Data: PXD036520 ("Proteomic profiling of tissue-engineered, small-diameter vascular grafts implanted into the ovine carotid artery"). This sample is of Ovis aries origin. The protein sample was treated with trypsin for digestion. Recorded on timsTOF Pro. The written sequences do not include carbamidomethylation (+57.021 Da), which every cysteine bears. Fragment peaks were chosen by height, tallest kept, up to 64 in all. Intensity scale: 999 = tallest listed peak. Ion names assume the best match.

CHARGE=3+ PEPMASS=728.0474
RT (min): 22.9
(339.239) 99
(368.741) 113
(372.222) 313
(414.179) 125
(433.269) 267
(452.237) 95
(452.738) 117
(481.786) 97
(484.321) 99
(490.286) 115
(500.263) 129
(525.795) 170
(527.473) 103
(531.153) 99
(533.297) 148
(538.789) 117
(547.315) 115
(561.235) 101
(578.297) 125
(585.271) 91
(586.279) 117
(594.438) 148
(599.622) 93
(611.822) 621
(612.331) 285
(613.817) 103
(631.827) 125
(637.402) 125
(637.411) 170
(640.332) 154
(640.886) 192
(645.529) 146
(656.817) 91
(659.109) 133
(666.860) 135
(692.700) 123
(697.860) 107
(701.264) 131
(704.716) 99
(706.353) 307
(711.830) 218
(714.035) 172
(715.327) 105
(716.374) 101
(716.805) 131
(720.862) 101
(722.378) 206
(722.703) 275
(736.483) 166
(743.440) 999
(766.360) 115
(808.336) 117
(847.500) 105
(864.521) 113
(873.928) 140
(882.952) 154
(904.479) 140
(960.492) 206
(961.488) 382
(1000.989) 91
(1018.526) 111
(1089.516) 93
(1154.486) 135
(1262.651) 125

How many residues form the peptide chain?
Number of residues: 20.

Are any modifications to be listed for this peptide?
None to report.

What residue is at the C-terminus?
Lysine, written K.

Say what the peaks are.
547.315 = y5, 743.440 = y7, 372.222 = y7++, 452.237 = y8++, 960.492 = y9, 1089.516 = y10, 637.402 = b6, 736.483 = b7, 368.741 = b7++, 864.521 = b8, 490.286 = b9++, 611.822 = b11++, 640.332 = b12++, 882.952 = b16++, 1018.526 = b19++, 715.327 = y13-NH3++, 847.500 = b8-NH3, 538.789 = b10-NH3++, 1262.651 = b12-NH3, 631.827 = b12-NH3++, 711.830 = b13-NH3++, 873.928 = b16-H2O++, 722.378 = parent-NH3+++, 339.239 = internal PLK

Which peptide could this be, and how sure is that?
* APLKVQVQDNEGCPVEATVK (near certain)

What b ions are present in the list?
b6, b7, b8, b9, b11, b12, b16 and b19.

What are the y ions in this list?
y5, y7, y8, y9 and y10.